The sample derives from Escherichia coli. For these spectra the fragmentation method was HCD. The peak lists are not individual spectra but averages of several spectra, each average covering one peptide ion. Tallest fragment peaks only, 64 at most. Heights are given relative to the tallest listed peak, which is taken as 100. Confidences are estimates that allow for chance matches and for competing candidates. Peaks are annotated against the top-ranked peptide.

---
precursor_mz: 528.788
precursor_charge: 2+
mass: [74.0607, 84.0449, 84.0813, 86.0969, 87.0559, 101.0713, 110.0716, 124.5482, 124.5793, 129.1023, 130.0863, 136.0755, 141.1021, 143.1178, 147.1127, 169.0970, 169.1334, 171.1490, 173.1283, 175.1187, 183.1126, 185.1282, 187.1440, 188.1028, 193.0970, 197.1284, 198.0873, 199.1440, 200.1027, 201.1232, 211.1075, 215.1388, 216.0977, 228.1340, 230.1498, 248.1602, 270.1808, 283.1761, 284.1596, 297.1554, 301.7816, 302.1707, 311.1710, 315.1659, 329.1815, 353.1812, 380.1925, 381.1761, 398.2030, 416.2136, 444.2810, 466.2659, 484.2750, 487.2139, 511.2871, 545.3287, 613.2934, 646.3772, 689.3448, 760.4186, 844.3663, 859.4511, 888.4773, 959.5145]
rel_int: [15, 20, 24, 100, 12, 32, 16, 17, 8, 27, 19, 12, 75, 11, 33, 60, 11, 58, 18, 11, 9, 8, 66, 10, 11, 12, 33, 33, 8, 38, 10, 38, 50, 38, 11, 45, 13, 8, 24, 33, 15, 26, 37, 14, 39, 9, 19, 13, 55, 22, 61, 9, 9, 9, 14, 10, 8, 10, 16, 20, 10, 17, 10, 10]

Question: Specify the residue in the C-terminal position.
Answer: K, lysine.

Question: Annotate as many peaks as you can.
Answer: 147.1127: y1; 248.1602: y2; 444.2810: y4; 545.3287: y5; 646.3772: y6; 760.4186: y7; 888.4773: y8; 959.5145: y9; 169.0970: b2; 297.1554: b3; 613.2934: b6; 129.1023: y1-H2O; 130.0863: y1-NH3; 230.1498: y2-H2O; 141.1021: a2; 74.0607: T immonium; 84.0449: Q-NH3 immonium; 84.0813: K-NH3 immonium; 87.0559: N immonium; 101.0713: Q immonium

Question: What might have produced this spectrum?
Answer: PAQNTTPVTK (confidence 99%)

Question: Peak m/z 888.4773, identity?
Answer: Ion y8 is the peak at m/z 888.4773: the last 8 residues (QNTTPVTK), charge 1+.

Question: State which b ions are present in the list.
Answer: b2, b3 and b6.

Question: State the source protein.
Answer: Septum site-determining protein MinC (minC, P18196), residues 115 to 124.

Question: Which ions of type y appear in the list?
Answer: y1, y2, y4, y5, y6, y7, y8 and y9.